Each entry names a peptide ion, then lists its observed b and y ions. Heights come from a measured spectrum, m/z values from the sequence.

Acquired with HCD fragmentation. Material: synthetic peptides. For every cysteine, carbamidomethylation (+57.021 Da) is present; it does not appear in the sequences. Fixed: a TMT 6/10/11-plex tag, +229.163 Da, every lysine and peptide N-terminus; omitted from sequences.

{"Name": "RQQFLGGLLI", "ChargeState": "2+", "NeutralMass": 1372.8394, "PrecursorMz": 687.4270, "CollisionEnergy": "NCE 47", "mzs": [132.102, 245.186, 386.271, 451.774, 472.313, 480.285, 508.796, 514.330, 565.338, 642.388, 789.457, 902.541, 959.562, 988.583, 1016.584, 1129.668], "intensities": [22, 25, 36, 37, 3, 100, 86, 32, 5, 15, 15, 5, 15, 34, 39, 3], "assignment": ["y1", "y2", "b1", "b5^2", "y5", "b6^2", "b7^2", "b2", "b8^2", "b3", "b4", "b5", "b6", "y9", "b7", "b8"]}

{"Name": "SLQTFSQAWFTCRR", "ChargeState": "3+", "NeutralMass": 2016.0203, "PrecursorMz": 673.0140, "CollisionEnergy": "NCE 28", "mzs": [175.119, 296.653, 317.202, 370.187, 430.286, 463.227, 498.745, 558.345, 592.298, 606.291, 659.393, 730.349, 739.367, 794.378, 806.461, 850.920, 893.493, 921.962, 1021.552, 1092.589], "intensities": [100, 11, 26, 10, 20, 22, 16, 36, 9, 11, 94, 14, 16, 23, 32, 19, 27, 57, 19, 35], "assignment": ["y1", "y4^2", "b1", "y5^2", "b2", "y6^2", "y7^2", "b3", "y4", "y9^2", "b4", "y11^2", "y5", "y12^2", "b5", "y13^2", "b6", "b13^2", "b7", "b8"]}

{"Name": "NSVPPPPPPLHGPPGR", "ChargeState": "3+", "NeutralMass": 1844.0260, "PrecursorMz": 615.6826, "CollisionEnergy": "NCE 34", "mzs": [175.119, 310.667, 344.213, 415.735, 426.246, 431.245, 464.262, 483.267, 512.788, 530.314, 561.314, 609.841, 620.326, 627.366, 658.367, 724.419, 733.410, 830.463, 927.516, 1024.569, 1121.621, 1218.674], "intensities": [1, 6, 2, 2, 5, 19, 15, 9, 19, 100, 20, 8, 7, 6, 8, 2, 2, 19, 35, 30, 13, 2], "assignment": ["y1", "y6^2", "b1", "y8^2", "y4", "b2", "y9^2", "y5", "y10^2", "b3", "y11^2", "y12^2", "y6", "b4", "y13^2", "b5", "y7", "y8", "y9", "y10", "y11", "y12"]}

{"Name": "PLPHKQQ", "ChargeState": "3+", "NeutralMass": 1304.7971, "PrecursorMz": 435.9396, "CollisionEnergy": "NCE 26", "mzs": [147.076, 275.135, 337.713, 433.756, 440.307, 516.342, 537.360, 580.371, 632.393, 769.452], "intensities": [9, 14, 38, 47, 78, 100, 12, 21, 41, 12], "assignment": ["y1", "y2", "b4^2", "y5^2", "b2", "b5^2", "b3", "b6^2", "y3", "y4"]}

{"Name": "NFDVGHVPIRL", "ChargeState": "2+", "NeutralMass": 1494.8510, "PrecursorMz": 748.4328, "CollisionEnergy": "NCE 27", "mzs": [288.203, 344.213, 450.232, 491.282, 498.340, 499.766, 597.408, 606.308, 682.885, 705.377, 734.467, 762.398, 791.489, 890.557, 899.457, 998.526, 1005.584, 1152.652], "intensities": [4, 16, 5, 7, 34, 5, 6, 100, 43, 12, 6, 6, 14, 72, 15, 30, 7, 8], "assignment": ["y2", "b1", "b6^2", "b2", "y4", "b7^2", "y5", "b3", "b10^2", "b4", "y6", "b5", "y7", "y8", "b6", "b7", "y9", "y10"]}

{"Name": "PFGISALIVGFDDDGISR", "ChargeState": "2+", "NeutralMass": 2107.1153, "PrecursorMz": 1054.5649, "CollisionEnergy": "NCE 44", "mzs": [175.119, 262.151, 375.235, 432.257, 474.291, 531.313, 547.283, 644.397, 662.310, 731.429, 802.466, 915.550, 981.427, 1028.634, 1080.496], "intensities": [36, 10, 4, 100, 23, 47, 30, 20, 25, 31, 38, 29, 4, 8, 4], "assignment": ["y1", "y2", "y3", "y4", "b2", "b3", "y5", "b4", "y6", "b5", "b6", "b7", "y9", "b8", "y10"]}

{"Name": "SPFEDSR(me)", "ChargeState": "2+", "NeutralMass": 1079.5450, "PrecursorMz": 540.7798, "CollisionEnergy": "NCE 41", "mzs": [189.135, 276.167, 317.202, 391.194, 520.236, 561.323, 667.305, 690.366, 764.357, 805.393, 892.425], "intensities": [22, 100, 25, 5, 2, 9, 3, 6, 11, 22, 2], "assignment": ["y1", "y2", "b1", "y3", "y4", "b3", "y5", "b4", "y6", "b5", "b6"]}

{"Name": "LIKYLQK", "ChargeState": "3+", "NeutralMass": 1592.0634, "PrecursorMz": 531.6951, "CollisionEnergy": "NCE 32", "mzs": [343.254, 376.276, 407.302, 488.833, 504.334, 545.375, 569.373, 609.405, 617.418, 625.915], "intensities": [33, 67, 33, 33, 67, 100, 67, 33, 33, 100], "assignment": ["b1", "y1", "b3^2", "b4^2", "y2", "b5^2", "y5^2", "b6^2", "y3", "y6^2"]}

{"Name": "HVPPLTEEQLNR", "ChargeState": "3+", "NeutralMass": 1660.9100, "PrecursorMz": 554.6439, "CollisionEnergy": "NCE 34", "mzs": [175.119, 233.652, 282.179, 289.162, 330.705, 367.229, 387.247, 402.246, 437.771, 466.298, 502.292, 530.305, 550.291, 563.350, 598.817, 659.347, 773.487, 788.390, 889.437, 1002.521, 1099.574], "intensities": [5, 7, 46, 5, 5, 41, 5, 7, 2, 100, 1, 11, 4, 2, 16, 16, 3, 14, 25, 7, 10], "assignment": ["y1", "b2^2", "b3^2", "y2", "b4^2", "b1", "b5^2", "y3", "b6^2", "b2", "b7^2", "y4", "y9^2", "b3", "y10^2", "y5", "b5", "y6", "y7", "y8", "y9"]}

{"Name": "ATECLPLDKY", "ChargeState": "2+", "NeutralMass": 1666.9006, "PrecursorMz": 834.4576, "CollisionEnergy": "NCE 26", "mzs": [301.207, 402.255, 531.298, 539.339, 654.366, 691.328, 743.921, 767.450, 804.412, 864.503, 901.465, 977.587, 1014.549, 1129.576, 1137.618, 1266.660, 1367.708], "intensities": [22, 10, 21, 100, 9, 27, 38, 3, 61, 77, 2, 12, 7, 69, 16, 6, 19], "assignment": ["b1", "b2", "b3", "y2", "y3", "b4", "b9^2", "y4", "b5", "y5", "b6", "y6", "b7", "b8", "y7", "y8", "y9"]}

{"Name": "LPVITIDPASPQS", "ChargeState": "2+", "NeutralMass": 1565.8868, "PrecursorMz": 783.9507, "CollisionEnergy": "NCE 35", "mzs": [234.108, 331.161, 343.254, 418.193, 440.307, 539.375, 586.283, 652.460, 753.507, 866.591, 981.618, 1078.671, 1149.708, 1236.740], "intensities": [14, 100, 42, 10, 4, 23, 6, 31, 30, 15, 67, 3, 9, 8], "assignment": ["y2", "y3", "b1", "y4", "b2", "b3", "y6", "b4", "b5", "b6", "b7", "b8", "b9", "b10"]}

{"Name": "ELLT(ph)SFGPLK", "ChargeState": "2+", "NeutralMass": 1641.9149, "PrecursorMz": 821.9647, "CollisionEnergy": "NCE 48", "mzs": [359.213, 376.276, 472.297, 489.360, 585.381, 586.413, 643.434, 790.502, 877.534], "intensities": [100, 39, 41, 4, 11, 14, 15, 3, 2], "assignment": ["b1", "y1", "b2", "y2", "b3", "y3", "y4", "y5", "y6"]}

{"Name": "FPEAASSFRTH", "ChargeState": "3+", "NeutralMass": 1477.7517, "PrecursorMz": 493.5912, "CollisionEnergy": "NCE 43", "mzs": [129.066, 156.077, 207.116, 257.124, 324.167, 367.683, 377.239, 413.226, 474.291, 560.294, 603.334, 647.326, 674.371, 734.358, 745.408, 805.395, 876.432], "intensities": [1, 29, 4, 9, 2, 1, 100, 4, 5, 11, 78, 15, 25, 23, 3, 7, 4], "assignment": ["y2^2", "y1", "y3^2", "y2", "y5^2", "y6^2", "b1", "y3", "b2", "y4", "b3", "y5", "b4", "y6", "b5", "y7", "y8"]}

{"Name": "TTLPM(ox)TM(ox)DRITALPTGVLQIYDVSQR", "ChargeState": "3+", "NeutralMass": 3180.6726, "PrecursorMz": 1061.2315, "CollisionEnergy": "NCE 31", "mzs": [489.278, 545.350, 853.955, 1015.573, 1319.172, 1347.208, 1475.785], "intensities": [100, 50, 25, 75, 25, 25, 50], "assignment": ["y4", "b3", "b13^2", "y18^2", "y23^2", "b22^2", "y13"]}